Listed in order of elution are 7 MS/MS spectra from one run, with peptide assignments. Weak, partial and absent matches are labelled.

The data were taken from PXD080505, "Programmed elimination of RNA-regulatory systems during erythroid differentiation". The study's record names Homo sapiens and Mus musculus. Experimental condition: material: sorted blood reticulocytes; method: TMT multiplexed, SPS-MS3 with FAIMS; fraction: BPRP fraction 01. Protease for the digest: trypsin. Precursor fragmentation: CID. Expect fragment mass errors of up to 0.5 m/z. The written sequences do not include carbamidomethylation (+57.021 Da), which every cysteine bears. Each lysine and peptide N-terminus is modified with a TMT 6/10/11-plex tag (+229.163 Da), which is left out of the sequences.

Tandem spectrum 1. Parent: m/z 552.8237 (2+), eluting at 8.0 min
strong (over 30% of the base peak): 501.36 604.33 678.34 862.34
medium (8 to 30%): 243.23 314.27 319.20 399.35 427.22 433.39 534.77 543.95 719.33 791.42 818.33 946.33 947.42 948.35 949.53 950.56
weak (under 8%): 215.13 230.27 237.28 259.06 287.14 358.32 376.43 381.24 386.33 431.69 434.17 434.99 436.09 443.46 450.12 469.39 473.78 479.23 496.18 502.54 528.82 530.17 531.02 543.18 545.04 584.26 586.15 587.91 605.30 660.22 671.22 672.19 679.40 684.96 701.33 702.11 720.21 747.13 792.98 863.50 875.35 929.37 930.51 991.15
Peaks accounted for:
ion	m/z
b1	287.14
y1	376.43
b2	386.33
y2	433.39
b3	501.36
b3+i	502.54
precursor-18^2	543.95
y4	604.33
y4+i	605.30
y5	719.33
y5+i	720.21
y6	818.33
Proposed peptide: GVDGNGK
Conf.: 90%

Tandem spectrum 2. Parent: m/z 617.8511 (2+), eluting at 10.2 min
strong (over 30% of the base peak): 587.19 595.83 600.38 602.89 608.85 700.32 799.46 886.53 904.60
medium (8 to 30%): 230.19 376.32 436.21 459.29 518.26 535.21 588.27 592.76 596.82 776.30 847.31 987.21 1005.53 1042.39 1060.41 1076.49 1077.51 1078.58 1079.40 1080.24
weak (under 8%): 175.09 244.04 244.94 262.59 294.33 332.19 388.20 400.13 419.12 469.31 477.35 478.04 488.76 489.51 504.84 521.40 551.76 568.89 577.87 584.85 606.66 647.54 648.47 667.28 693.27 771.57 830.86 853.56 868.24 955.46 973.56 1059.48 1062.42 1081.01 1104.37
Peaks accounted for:
ion	m/z
y1	175.09
y2-18	244.04
y3-17	332.19
b2	388.20
y4-17	419.12
y4	436.21
b3	459.29
y5-17	518.26
y5	535.21
b4	587.19
b4+i	588.27
precursor-18^2	608.85
y6	648.47
b5	700.32
y7	776.30
b6	799.46
y8	847.31
b7	886.53
y9	904.60
b8-18	955.46
b8	973.56
b9-18	1042.39
b9	1060.41
Proposed peptide: TGAQIVSSSR
Conf.: 99%

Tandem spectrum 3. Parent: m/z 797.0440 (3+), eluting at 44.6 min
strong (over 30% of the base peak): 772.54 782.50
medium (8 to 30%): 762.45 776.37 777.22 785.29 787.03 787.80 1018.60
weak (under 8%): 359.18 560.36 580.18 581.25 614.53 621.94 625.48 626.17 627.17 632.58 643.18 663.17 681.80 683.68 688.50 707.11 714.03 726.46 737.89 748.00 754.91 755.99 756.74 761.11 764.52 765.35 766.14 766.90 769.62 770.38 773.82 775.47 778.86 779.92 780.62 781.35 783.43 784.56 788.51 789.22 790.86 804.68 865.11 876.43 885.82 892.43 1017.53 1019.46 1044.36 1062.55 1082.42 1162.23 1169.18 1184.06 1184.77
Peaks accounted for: no ion series assigned
Proposed peptide: unidentified

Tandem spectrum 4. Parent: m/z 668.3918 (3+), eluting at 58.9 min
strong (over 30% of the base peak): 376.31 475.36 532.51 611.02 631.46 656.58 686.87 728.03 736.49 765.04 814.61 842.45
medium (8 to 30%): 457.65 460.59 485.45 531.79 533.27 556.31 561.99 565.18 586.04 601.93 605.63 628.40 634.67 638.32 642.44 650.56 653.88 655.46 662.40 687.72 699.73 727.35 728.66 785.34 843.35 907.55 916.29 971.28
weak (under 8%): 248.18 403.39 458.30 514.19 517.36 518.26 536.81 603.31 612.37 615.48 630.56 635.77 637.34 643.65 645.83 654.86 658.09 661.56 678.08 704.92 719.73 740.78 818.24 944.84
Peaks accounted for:
ion	m/z
y1	376.31
y2	475.36
y3	532.51
b8^2	536.81
b9-18^2	556.31
b11-18^2	628.40
y4	631.46
b12-18^2	678.08
b12^2	686.87
b13^2	736.49
b14^2	765.04
b15^2	814.61
Proposed peptide: VEPVGLM(+15.99)TGSGVVGVK
Conf.: 90%

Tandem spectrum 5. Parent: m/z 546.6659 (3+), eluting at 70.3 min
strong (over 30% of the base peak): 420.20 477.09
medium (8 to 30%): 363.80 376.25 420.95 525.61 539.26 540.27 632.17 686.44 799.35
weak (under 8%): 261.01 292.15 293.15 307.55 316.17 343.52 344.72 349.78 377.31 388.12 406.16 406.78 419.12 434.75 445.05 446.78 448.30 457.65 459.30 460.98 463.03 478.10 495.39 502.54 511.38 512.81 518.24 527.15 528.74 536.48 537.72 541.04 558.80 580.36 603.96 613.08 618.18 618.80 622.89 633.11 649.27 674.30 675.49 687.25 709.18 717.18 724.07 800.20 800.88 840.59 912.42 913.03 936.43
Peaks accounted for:
ion	m/z
b4^2	363.80
y1	376.25
b5^2	420.20
b6^2	477.09
y2	539.26
y2+i	540.27
b8^2	632.17
y3	686.44
y3+i	687.25
y4	799.35
y4+i	800.20
Proposed peptide: M(+15.99)VHILLFYK
Conf.: 98%

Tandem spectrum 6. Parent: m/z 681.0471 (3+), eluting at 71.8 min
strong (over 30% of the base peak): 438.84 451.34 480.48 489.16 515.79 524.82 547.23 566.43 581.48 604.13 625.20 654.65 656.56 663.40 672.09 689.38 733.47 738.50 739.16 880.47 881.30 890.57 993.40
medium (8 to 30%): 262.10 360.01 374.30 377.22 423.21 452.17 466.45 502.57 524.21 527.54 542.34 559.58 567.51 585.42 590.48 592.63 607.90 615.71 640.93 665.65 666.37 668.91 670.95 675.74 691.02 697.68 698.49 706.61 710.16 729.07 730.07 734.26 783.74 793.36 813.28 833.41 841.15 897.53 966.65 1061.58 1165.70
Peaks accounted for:
ion	m/z
y2	262.10
b5^2	374.30
y3	377.22
b6^2	438.84
b8^2	524.82
y5	547.23
b9^2	581.48
b10^2	654.65
b11^2	698.49
y7	733.47
b12-18^2	739.16
b13^2	783.74
y15^2	793.36
b14^2	833.41
y8	880.47
y8+i	881.30
b15^2	890.57
y9	993.40
y11	1165.70
Proposed peptide: LLGPHETALFSVAVDSR
Conf.: 99%

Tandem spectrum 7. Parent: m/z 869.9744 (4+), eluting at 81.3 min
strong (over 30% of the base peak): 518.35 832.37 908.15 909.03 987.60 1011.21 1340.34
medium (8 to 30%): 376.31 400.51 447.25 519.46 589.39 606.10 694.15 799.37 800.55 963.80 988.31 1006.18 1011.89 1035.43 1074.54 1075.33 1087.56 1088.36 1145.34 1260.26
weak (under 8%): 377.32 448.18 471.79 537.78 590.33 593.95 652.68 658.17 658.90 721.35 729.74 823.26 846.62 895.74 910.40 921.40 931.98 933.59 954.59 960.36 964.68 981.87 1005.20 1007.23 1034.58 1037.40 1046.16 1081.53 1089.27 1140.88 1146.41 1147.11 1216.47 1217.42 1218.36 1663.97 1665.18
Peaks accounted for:
ion	m/z
y1	376.31
y1+i	377.32
y6^2	400.51
y2	447.25
y2+i	448.18
y3	518.35
y3+i	519.46
y4	589.39
y4+i	590.33
b11^2	694.15
y6	799.37
y6+i	800.55
y13^2	832.37
b13^2	908.15
b15^2	1006.18
y15^2	1046.16
y8	1074.54
y16^2	1081.53
b16^2	1087.56
Proposed peptide: AEEIVNGMIEAAKPVYTQDCPLAAAK
Conf.: 90%